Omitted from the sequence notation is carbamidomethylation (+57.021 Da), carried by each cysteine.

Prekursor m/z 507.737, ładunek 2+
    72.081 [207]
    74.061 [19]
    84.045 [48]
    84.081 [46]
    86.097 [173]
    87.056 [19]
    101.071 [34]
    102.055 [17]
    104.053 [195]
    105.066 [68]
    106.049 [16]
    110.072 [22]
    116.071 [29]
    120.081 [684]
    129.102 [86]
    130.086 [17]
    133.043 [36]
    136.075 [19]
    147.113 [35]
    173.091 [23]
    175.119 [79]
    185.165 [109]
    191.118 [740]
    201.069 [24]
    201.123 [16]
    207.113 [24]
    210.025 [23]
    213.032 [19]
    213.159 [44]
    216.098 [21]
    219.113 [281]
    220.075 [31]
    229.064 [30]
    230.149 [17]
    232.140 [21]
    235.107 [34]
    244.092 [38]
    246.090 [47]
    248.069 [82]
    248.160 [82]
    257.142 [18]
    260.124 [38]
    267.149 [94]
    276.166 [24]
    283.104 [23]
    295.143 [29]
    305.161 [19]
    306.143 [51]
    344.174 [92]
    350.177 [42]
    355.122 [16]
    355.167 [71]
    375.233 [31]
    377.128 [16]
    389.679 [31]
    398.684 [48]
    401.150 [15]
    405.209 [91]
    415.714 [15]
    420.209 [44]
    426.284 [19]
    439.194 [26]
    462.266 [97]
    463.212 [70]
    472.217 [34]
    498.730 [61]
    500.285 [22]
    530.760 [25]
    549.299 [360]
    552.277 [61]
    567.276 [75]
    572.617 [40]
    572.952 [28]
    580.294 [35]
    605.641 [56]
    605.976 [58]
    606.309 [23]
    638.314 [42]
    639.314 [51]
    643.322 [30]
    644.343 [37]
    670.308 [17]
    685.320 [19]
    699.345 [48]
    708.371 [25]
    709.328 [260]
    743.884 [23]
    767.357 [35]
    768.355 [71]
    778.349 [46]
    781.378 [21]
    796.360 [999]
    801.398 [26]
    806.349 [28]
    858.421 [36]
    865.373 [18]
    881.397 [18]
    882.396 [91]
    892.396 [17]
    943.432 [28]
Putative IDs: {"AFSCSSSIR": "toss-up", "AFSCSSSLR": "toss-up"}
I/L variants: identical fragment masses.
Precursor neutral mass: 1013.459 Da
Assigned peaks, taking the likeliest candidate:
- 86.097: immonium L/I
- 120.081: immonium F
- 133.043: immonium C(cam)
- 175.119: y1
- 191.118: a2
- 201.123: SI internal
- 207.113: FS-28 internal
- 219.113: b2
- 220.075: SC-28 internal
- 235.107: FS internal
- 248.069: SC internal
- 306.143: b3
- 355.167: y6^2
- 375.233: y3
- 389.679: y7-18^2
- 398.684: y7^2
- 462.266: y4
- 463.212: y8-18^2
- 472.217: y8^2
- 498.730: precursor-18^2
- 549.299: y5
- 709.328: y6
- 778.349: y7-18
- 796.360: y7
- 943.432: y8

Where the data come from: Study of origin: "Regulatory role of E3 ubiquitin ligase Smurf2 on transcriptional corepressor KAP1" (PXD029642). Organism of origin: Homo sapiens. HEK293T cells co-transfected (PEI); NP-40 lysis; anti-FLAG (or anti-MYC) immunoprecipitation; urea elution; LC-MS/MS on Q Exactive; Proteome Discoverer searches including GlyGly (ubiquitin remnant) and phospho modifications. The sample: strain: HEK293T; material: cells; genotype: FLAG-KAP1 overexpression. The enzyme used for digestion was trypsin. The fragmentation method was HCD, and the measurements were made on Q Exactive.